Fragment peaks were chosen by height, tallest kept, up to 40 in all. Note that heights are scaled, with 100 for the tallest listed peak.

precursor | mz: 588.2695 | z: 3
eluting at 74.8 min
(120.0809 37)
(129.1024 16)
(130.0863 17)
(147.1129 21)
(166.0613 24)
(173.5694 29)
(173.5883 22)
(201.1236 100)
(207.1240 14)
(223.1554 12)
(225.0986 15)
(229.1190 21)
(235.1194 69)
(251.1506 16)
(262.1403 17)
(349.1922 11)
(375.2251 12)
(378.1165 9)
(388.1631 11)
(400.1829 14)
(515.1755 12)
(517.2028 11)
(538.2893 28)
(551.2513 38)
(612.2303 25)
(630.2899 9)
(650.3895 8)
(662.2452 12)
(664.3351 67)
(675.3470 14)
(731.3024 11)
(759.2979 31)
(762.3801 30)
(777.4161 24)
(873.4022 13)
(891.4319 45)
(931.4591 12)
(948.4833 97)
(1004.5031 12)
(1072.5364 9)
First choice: PHLC[+45.9877]DFLESHYLDK
Posterior probability: 0.99
Modified residues: methylthio (MMTS) blocking on C4
Theoretical neutral mass: 1761.7855 Da
Precursor error: +0.7 ppm
Share of listed intensity explained: 40%
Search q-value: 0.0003
Precursor neutral mass: 1761.787 Da
Order not fixed by the main ion series: P1-H2, L3-D5, L7-E8
Peak assignments:
| m/z | ion |
|---|---|
| 147.1129 | y1+ |
| 262.1403 | y2+ |
| 375.2251 | y3+ |
| 538.2893 | y4+ |
| 675.3470 | y5+ |
| 762.3801 | y6+ |
| 1004.5031 | y8+ |
| 235.1194 | b2+ |
| 612.2303 | b5+ |
| 759.2979 | b6+ |
| 129.1024 | y1-H2O+ |
| 130.0863 | y1-NH3+ |
| 207.1240 | a2+ |
| 731.3024 | a6+ |
| 378.1165 | int LC[+45.9877]D |
| 388.1631 | int SHY |
| 515.1755 | int HLC[+45.9877]D |
| 517.2028 | int ESHY |
| 120.0809 | Imm-F |

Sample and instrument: Sampled organism(s): Mus musculus. Experimental condition: material: lacrimal gland; strain: NOR/LtJ (NOD-derived); health: Sjögren's disease model (dry eye); time: 38 weeks of age; extract: urea lysate, S-Trap tryptic digest. Cleavage enzyme: trypsin. The instrument was Orbitrap Fusion ETD, and the fragmentation method was HCD.